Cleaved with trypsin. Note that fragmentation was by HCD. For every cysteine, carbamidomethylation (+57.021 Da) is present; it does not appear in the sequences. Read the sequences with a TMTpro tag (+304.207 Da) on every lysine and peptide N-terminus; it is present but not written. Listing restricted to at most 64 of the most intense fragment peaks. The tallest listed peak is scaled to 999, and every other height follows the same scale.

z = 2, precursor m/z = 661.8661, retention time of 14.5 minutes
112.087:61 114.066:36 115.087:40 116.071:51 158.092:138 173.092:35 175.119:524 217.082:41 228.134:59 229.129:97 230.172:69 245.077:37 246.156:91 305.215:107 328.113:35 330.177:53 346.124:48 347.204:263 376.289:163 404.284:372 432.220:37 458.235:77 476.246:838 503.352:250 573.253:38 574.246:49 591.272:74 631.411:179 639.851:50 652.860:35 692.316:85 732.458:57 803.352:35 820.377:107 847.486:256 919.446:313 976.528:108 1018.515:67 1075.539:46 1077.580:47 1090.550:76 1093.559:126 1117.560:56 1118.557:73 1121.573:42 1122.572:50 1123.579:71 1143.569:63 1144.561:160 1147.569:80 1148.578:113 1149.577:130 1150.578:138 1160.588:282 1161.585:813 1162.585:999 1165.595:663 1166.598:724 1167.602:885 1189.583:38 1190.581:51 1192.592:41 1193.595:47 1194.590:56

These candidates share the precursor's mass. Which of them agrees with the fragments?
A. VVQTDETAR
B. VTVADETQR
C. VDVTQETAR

A. Matched b and y ions by option: 15 for A, 3 for B and 9 for C.

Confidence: 99%
Interpreted peaks: imm. R-NH3 (112.087), y1-NH3+ (158.092), y1+ (175.119), y2-NH3+ (229.129), y2+ (246.156), intact tag (305.215), int. TDE-H2O (328.113), y3-NH3+ (330.177), int. TDE (346.124), y3+ (347.204), a1+ (376.289), b1+ (404.284), y4-H2O+ (458.235), y4+ (476.246), b2+ (503.352), y5-NH3+ (574.246), y5+ (591.272), b3+ (631.411), p-H2O++ (652.860), y6+ (692.316), b4+ (732.458), y7-NH3+ (803.352), y7+ (820.377), b5+ (847.486), y8+ (919.446), b6+ (976.528), b7+ (1077.580)